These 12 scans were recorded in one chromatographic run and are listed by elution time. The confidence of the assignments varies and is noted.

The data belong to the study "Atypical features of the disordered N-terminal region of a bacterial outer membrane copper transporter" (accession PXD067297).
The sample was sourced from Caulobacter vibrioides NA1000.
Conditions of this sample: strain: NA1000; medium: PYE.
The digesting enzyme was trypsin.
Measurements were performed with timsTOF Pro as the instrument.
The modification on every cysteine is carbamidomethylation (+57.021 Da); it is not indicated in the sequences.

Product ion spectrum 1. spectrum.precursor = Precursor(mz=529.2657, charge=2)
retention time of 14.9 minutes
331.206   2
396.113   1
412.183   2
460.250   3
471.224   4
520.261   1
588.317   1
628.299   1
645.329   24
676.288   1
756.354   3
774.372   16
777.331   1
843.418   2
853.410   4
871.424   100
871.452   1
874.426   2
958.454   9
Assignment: VSPEGQEGVR - confident
Modifications: none
Precursor mass error: -3.0 ppm
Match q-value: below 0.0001
Source protein: Methylglutaconyl-CoA hydratase (CCNA_02251, A0A0H3CA75)
Residues: 258-267
Protein's organism: Caulobacter vibrioides
Precursor neutral mass: 1056.517 Da
Peak annotations:
331.206 y3
460.250 y4
645.329 y6
774.372 y7
871.424 y8
958.454 y9
628.299 y6-NH3
756.354 y7-H2O
853.410 y8-H2O
520.261 precursor-H2O^2
412.183 internal PEGQ

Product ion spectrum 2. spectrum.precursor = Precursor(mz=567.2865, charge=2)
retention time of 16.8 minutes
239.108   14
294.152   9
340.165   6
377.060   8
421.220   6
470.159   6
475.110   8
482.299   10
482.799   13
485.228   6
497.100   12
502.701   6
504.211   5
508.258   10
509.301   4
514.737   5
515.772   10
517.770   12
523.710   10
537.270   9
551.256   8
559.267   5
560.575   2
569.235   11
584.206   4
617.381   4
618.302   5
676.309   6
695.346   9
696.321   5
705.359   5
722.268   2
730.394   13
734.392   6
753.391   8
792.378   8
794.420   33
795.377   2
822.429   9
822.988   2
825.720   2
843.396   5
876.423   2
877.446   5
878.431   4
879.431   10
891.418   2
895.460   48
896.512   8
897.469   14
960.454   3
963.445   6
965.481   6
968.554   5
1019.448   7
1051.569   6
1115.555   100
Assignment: THTVSNTAFR - probable
Modifications: none
Precursor mass error: -3.6 ppm
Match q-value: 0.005
Source protein: Xanthine dehydrogenase large subunit (CCNA_02701, A0A0H3CAI4)
Residues: 347-356
Protein's organism: Caulobacter vibrioides
Precursor neutral mass: 1132.558 Da
Peak annotations:
695.346 y6
794.420 y7
895.460 y8
340.165 b3
877.446 y8-H2O
878.431 y8-NH3
421.220 b4-H2O
508.258 b5-H2O
795.377 b8-NH3

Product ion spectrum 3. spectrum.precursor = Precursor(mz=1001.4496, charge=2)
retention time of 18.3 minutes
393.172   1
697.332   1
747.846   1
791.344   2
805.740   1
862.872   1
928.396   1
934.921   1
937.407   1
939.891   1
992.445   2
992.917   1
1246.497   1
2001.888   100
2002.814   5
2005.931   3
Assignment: YEQSPDHHHDHLIDMK - probable
Modifications: none
Precursor mass error: +2.4 ppm
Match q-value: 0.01
Source protein: Ferric uptake regulation protein (fur, A0A0H3C2M1)
Residues: 79-94
Protein's organism: Caulobacter vibrioides
Precursor neutral mass: 2000.885 Da
Peak annotations:
747.846 y12^2
1246.497 b10
862.872 b14^2
928.396 b15^2
393.172 a3
992.445 precursor-H2O^2
992.917 precursor-NH3^2
2001.888 precursor

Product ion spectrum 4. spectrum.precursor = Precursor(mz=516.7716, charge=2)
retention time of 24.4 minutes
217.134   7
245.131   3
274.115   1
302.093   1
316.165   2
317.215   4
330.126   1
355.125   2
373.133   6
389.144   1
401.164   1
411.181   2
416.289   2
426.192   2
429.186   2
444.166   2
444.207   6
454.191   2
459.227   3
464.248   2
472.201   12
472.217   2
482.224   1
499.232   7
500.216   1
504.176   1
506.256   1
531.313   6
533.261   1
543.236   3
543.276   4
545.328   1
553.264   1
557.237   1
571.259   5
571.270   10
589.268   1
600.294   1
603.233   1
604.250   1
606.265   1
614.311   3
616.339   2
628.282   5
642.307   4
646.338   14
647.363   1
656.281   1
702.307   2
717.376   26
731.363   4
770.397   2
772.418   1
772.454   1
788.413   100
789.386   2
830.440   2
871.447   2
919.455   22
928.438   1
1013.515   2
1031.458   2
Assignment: LMAADDVVAK - confident
Modifications: none
Precursor mass error: -3.4 ppm
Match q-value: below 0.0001
Source protein: Biotin synthase (bioB, B8H640)
Residues: 80-89
Protein's organism: Caulobacter vibrioides
Precursor neutral mass: 1031.529 Da
Peak annotations:
317.215 y3
416.289 y4
531.313 y5
646.338 y6
717.376 y7
788.413 y8
919.455 y9
245.131 b2
316.165 b3
770.397 y8-H2O
217.134 a2
373.133 internal AADD
401.164 internal ADDV

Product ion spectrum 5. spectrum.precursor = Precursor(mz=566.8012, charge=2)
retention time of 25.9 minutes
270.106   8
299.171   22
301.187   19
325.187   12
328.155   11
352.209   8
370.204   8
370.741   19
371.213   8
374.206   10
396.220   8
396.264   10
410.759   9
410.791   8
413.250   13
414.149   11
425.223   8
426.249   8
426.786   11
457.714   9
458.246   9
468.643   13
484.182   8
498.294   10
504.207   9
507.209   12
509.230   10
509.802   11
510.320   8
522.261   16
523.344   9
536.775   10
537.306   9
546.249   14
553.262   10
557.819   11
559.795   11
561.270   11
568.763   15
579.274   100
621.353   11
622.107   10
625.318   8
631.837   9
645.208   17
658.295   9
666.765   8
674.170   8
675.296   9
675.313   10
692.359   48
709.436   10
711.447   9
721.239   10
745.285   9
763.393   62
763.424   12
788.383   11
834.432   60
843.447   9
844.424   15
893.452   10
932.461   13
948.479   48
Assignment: ALNAALGPDYK - confident
Modifications: none
Precursor mass error: -4.0 ppm
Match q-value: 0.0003
Source protein: Uncharacterized protein (CCNA_03889, A0A0H3ICS0)
Residues: 91-101
Protein's organism: Caulobacter vibrioides
Precursor neutral mass: 1131.588 Da
Peak annotations:
522.261 y4
579.274 y5
692.359 y6
763.393 y7
834.432 y8
948.479 y9
299.171 b3
370.204 b4
561.270 y5-H2O
537.306 b6-NH3
270.106 internal GPD

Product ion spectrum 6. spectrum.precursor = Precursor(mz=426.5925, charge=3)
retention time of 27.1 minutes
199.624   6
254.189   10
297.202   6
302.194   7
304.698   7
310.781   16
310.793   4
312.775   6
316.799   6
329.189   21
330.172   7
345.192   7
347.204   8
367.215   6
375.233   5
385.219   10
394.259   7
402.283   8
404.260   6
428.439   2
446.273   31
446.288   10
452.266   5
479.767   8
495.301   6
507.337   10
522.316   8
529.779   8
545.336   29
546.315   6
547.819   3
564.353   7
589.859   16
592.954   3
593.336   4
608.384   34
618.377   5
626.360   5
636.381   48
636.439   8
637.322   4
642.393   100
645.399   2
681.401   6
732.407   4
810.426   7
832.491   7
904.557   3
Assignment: TARPPLPVVATR - probable
Modifications: none
Precursor mass error: -4.6 ppm
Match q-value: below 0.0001
Source protein: Adenosylmethionine-8-amino-7-oxononanoate aminotransferase (bioA, A0A0H3C742)
Residues: 23-34
Protein's organism: Caulobacter vibrioides
Precursor neutral mass: 1276.756 Da
Peak annotations:
347.204 y3
446.273 y4
545.336 y5
642.393 y6
329.189 b3
636.381 b6
367.215 b7^2
832.491 b8
330.172 y3-NH3
618.377 b6-H2O
608.384 a6

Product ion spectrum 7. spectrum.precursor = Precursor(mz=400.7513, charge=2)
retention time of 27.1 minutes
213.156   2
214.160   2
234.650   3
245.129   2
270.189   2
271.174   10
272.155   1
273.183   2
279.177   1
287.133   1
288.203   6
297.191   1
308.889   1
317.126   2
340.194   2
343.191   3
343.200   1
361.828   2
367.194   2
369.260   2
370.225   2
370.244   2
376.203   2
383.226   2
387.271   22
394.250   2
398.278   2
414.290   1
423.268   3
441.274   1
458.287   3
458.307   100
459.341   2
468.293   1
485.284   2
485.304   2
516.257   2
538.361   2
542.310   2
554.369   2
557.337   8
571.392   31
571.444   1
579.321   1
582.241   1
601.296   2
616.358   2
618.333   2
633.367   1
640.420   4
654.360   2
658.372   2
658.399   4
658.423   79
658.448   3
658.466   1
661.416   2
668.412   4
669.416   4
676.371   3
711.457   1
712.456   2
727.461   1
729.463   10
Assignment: AASIAVLR - confident
Modifications: none
Precursor mass error: -4.4 ppm
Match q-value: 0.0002
Source protein: Carbamoyl phosphate synthase large chain (carB, Q9A4D6)
Residues: 266-273
Protein's organism: Caulobacter vibrioides
Precursor neutral mass: 799.488 Da
Peak annotations:
288.203 y2
387.271 y3
458.307 y4
571.392 y5
658.423 y6
729.463 y7
343.200 b4
271.174 y2-NH3
369.260 y3-H2O
370.244 y3-NH3
554.369 y5-NH3
640.420 y6-H2O

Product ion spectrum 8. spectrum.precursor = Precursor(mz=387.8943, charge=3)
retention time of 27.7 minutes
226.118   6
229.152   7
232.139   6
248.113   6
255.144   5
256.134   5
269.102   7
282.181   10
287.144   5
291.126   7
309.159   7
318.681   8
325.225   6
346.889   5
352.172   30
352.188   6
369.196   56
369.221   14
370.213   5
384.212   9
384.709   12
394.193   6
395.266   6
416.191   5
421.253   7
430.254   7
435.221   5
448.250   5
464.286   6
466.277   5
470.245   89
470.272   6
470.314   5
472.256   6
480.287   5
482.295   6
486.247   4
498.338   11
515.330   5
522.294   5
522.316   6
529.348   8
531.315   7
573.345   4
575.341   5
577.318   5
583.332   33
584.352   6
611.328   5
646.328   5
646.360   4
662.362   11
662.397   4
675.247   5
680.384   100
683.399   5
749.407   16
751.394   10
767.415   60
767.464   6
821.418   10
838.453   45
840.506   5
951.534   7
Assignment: LPLASPLTHGR - confident
Modifications: none
Precursor mass error: -4.7 ppm
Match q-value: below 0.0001
Source protein: Chromosome replication regulator protein HdaA (hdaA, A0A0H3C884)
Residues: 7-17
Protein's organism: Caulobacter vibrioides
Precursor neutral mass: 1160.661 Da
Peak annotations:
232.139 y2
369.196 y3
470.245 y4
583.332 y5
680.384 y6
767.415 y7
384.212 y7^2
838.453 y8
951.534 y9
395.266 b4
482.295 b5
352.172 y3-NH3
662.362 y6-H2O
749.407 y7-H2O
821.418 y8-NH3
464.286 b5-H2O
282.181 internal PLA

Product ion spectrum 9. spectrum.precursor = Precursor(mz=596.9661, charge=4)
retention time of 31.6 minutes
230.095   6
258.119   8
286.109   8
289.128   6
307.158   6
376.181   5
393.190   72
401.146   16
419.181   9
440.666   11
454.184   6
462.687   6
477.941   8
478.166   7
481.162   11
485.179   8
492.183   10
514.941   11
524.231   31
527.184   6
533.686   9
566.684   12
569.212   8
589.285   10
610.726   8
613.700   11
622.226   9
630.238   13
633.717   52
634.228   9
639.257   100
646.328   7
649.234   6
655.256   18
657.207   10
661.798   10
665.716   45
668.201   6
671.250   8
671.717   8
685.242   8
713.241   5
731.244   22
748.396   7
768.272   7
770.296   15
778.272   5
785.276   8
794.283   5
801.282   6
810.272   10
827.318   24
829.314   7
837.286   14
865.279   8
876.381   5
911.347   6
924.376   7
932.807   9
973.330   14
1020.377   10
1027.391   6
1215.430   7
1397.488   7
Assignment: DMGM(+15.99)GNMHHGMDMPGMDMSMR - unlikely; alternatively DMGMGNM(+15.99)HHGMDMPGMDMSMR - unlikely; alternatively DMGMGNMHHGM(+15.99)DMPGMDMSMR - unlikely; alternatively DM(+15.99)GMGNMHHGMDMPGMDMSMR - unlikely
Source protein: Multicopper oxidase PcoA (CCNA_01015, A0A0H3C598)
Residues: 361-381
Protein's organism: Caulobacter vibrioides
Precursor neutral mass: 2383.835 Da
Peak annotations for the leading candidate:
393.190 y3
524.231 y4
639.257 y5
770.296 y6
827.318 y7
924.376 y8
462.687 y8^2
665.716 b12^2
731.244 b13^2
289.128 y2-NH3
622.226 y5-NH3
1020.377 b10-CH4SO
533.686 b10-H2O^2
657.207 b12-NH3^2
1397.488 b13-CH4SO
865.279 b16-NH3^2
401.146 internal DMPG

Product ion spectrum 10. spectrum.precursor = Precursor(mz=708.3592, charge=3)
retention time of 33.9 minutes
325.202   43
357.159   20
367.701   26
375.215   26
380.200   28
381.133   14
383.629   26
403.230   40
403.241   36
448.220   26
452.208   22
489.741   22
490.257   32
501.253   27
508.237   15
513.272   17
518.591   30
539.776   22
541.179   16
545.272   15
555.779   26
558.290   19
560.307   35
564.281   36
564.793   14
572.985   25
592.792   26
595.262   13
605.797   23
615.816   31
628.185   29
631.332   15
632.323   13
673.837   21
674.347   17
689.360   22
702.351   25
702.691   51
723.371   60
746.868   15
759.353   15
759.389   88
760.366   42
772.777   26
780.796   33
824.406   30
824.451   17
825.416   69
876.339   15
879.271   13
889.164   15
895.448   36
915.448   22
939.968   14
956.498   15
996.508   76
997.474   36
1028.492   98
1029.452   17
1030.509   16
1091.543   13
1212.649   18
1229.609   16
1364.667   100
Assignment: VFRPMQPGDVTATYANIDK - confident
Modifications: none
Precursor mass error: +1.9 ppm
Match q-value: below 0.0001
Source protein: UDP-N-acetylglucosamine 4-epimerase (CCNA_02463, A0A0H3CC61)
Residues: 277-295
Protein's organism: Caulobacter vibrioides
Precursor neutral mass: 2122.056 Da
Peak annotations:
375.215 y3
560.307 y5
723.371 y6
824.406 y7
895.448 y8
448.220 y8^2
996.508 y9
605.797 y11^2
1364.667 y13
746.868 y14^2
403.241 b3
631.332 b5
759.389 b6
380.200 b6^2
1028.492 b9
564.281 b10^2
489.741 y9-H2O^2
539.776 y10-NH3^2
673.837 y13-H2O^2
555.779 b10-NH3^2
702.351 precursor-H2O^3
702.691 precursor-NH3^3
357.159 internal PMQ

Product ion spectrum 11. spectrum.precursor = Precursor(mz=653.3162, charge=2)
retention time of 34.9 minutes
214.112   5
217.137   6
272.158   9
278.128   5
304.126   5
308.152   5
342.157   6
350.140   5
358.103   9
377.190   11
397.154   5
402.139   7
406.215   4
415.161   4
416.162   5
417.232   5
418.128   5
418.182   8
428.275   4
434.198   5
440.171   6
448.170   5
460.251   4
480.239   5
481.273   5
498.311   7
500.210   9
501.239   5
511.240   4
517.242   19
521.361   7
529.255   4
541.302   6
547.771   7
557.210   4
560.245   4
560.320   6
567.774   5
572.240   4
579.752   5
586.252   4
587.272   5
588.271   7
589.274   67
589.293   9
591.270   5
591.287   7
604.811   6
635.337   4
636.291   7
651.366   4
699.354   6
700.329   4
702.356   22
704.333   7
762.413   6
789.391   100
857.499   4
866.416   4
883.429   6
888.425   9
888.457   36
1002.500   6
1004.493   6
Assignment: ATMNVSLPDAMR - confident
Modifications: none
Precursor mass error: -2.9 ppm
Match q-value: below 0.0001
Source protein: Antitoxin ParD4 (parD4, Q9A458)
Residues: 15-26
Protein's organism: Caulobacter vibrioides
Precursor neutral mass: 1304.618 Da
Peak annotations:
589.274 y5
702.356 y6
789.391 y7
888.457 y8
1002.500 y9
517.242 b5
500.210 b5-NH3
700.329 b7-NH3
415.161 internal PDAM

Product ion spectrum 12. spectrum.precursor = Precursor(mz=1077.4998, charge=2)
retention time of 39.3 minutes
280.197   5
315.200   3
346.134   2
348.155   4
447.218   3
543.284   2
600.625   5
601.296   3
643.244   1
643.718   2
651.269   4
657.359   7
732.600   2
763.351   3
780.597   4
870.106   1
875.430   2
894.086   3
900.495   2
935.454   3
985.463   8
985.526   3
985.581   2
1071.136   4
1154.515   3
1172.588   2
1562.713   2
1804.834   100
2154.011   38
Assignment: VSYPPIDYQDTYYYAAPK - probable
Modifications: none
Precursor mass error: -6.6 ppm
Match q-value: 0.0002
Source protein: ABC transporter-associated protein SufB (sufB, A0A0H3C9H3)
Residues: 74-91
Protein's organism: Caulobacter vibrioides
Precursor neutral mass: 2152.985 Da
Peak annotations:
315.200 y3
875.430 y7
1804.834 y15
447.218 b4
657.359 b6
935.454 b8
2154.011 precursor
348.155 internal SYP